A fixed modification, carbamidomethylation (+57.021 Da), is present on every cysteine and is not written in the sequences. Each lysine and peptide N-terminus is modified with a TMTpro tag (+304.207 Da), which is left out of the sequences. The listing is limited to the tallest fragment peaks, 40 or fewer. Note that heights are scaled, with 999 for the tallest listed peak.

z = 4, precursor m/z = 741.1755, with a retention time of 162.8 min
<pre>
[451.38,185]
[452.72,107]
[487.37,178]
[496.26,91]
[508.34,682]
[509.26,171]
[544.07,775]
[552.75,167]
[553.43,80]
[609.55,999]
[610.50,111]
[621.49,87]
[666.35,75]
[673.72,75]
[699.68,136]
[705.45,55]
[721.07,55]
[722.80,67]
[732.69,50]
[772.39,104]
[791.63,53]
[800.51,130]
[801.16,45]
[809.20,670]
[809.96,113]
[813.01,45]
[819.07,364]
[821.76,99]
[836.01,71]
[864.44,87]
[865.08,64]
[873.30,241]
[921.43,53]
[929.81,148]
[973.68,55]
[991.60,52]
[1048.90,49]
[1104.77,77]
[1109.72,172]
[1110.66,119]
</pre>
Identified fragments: 451.38 -> y1; 508.34 -> y2; 621.49 -> y3; 809.20 -> y12++; 873.30 -> y13++; 929.81 -> y14++; 791.63 -> b4; 991.60 -> b6; 1104.77 -> b7; 609.55 -> b8++; 973.68 -> b6-H2O; 509.26 -> y2 isotope
Peptide matches: {"EVEEISLLQPQVEESVLNLGK": "fairly high"}
Formula: C119[13C]14H223N27[15N]4O43 | Precursor mass error: +5.5 ppm | Cleavages seen: 8 of 20 | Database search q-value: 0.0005 | Taxon: Homo sapiens | Neutral mass: 2960.673 Da

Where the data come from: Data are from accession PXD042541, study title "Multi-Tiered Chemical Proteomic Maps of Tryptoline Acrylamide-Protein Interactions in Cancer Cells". The sample was obtained from Homo sapiens. Recorded for this sample: strain: Ramos; material: cells. Enzyme used for proteolysis: trypsin. Ion dissociation was performed by CID. Fragment masses are of low resolution, good to about 0.5 m/z.